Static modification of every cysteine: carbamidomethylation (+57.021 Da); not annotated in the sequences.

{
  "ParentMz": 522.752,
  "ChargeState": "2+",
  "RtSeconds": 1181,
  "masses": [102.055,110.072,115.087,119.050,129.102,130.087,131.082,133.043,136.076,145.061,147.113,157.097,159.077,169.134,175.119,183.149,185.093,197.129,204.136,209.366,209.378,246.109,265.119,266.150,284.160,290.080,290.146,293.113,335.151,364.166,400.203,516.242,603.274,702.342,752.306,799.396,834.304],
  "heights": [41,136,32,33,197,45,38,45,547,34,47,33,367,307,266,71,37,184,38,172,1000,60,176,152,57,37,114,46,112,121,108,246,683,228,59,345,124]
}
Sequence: TGSPVSPEDR
Estimated probability: 99%
Modified residues: none
Monoisotopic mass: 1043.4884 Da
Backbone bonds with an ion: 7 of 9
Neutral mass: 1043.489 Da
Order not fixed by the main ion series: T1-G2, P7-E8
Explained peaks: 102.06 = immonium E, 131.08 = a2+, 159.08 = b2+, 175.12 = y1+, 246.11 = b3+, 266.15 = internal SPV-H2O, 284.16 = internal SPV, 290.15 = y2+, 400.20 = y7++, 516.24 = y4+, 603.27 = y5+, 702.34 = y6+, 799.40 = y7+

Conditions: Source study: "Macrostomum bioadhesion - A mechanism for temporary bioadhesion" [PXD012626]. The biological material was derived from Macrostomum lignano. Sample details: strain: DV1; material: tail tissue; extract: deglycosylated. The digest was prepared with trypsin. Spectra were acquired by HCD fragmentation; the instrument was Q Exactive.